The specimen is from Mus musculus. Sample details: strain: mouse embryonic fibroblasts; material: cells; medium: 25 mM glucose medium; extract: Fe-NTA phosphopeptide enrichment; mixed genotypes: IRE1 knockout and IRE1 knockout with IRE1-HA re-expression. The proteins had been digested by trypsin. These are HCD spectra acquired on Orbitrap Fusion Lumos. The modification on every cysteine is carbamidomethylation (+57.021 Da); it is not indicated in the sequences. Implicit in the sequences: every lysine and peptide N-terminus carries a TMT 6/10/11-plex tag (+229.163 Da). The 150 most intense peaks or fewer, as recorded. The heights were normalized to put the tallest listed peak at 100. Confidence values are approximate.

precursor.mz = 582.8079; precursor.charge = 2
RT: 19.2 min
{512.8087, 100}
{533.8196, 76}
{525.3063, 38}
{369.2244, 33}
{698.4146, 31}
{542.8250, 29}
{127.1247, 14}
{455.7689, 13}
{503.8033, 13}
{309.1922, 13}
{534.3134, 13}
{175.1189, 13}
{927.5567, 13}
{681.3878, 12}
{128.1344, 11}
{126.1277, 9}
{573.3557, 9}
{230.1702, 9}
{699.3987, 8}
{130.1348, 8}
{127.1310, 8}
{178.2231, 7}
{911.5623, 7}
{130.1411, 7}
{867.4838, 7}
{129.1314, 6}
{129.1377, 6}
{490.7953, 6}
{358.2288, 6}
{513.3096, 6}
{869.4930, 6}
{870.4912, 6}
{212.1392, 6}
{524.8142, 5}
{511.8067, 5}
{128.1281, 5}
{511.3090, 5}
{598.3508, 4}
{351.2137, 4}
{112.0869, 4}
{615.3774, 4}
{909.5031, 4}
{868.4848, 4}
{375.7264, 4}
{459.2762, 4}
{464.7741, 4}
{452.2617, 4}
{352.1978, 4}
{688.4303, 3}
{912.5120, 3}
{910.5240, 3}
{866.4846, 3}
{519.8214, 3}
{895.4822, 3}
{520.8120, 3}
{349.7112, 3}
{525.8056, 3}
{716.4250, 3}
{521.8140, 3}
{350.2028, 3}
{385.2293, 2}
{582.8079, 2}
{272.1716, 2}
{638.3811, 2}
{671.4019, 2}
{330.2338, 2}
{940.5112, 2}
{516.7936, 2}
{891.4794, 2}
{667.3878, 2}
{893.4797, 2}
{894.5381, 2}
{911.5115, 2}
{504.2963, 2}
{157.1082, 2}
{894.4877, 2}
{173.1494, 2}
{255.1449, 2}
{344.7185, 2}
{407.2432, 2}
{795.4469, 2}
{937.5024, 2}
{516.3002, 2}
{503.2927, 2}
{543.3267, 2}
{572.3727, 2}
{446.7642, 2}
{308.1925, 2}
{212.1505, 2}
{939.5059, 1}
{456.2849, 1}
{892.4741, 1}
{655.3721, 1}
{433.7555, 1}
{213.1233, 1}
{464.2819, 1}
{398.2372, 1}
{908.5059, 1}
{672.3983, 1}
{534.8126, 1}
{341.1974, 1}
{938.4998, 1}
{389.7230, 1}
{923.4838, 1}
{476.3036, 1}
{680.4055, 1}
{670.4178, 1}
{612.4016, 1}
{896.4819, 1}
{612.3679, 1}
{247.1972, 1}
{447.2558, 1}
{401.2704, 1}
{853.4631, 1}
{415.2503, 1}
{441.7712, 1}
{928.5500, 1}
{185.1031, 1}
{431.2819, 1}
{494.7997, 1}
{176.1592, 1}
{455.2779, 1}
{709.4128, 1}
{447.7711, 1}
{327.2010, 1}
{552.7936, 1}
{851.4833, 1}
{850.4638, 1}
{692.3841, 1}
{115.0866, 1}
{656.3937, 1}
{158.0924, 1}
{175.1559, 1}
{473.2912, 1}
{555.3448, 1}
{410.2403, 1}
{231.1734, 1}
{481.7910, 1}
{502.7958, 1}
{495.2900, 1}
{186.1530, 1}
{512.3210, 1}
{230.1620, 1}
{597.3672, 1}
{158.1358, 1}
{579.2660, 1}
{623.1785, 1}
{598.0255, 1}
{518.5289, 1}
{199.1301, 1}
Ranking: {"QTRT(ph)PPR": "firm"}
Matched intensity: 38%
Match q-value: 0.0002
Measured neutral mass: 1163.601 Da
Peak identities:
* 112.0869 = R-NH3 immonium
* 126.1277 = reporter
* 127.1247 = reporter
* 127.1310 = reporter
* 128.1281 = reporter
* 128.1344 = reporter
* 129.1314 = reporter
* 129.1377 = reporter
* 130.1348 = reporter
* 130.1411 = reporter
* 157.1082 = y1-H2O
* 158.0924 = y1-NH3
* 175.1189 = y1
* 230.1702 = whole tag
* 231.1734 = whole tag M+1
* 255.1449 = y2-NH3
* 272.1716 = y2
* 330.2338 = a1
* 349.7112 = b4-H3PO4++
* 351.2137 = y3-H2O
* 352.1978 = y3-NH3
* 358.2288 = b1
* 369.2244 = y3
* 398.2372 = b5-H3PO4++
* 431.2819 = a2
* 446.7642 = b6-H3PO4++
* 452.2617 = y4-H3PO4
* 459.2762 = b2
* 533.8196 = p-H3PO4++
* 582.8079 = p++
* 597.3672 = b3-H2O
* 598.3508 = b3-NH3
* 615.3774 = b3
* 698.4146 = b4-H3PO4
* 709.4128 = y6-H3PO4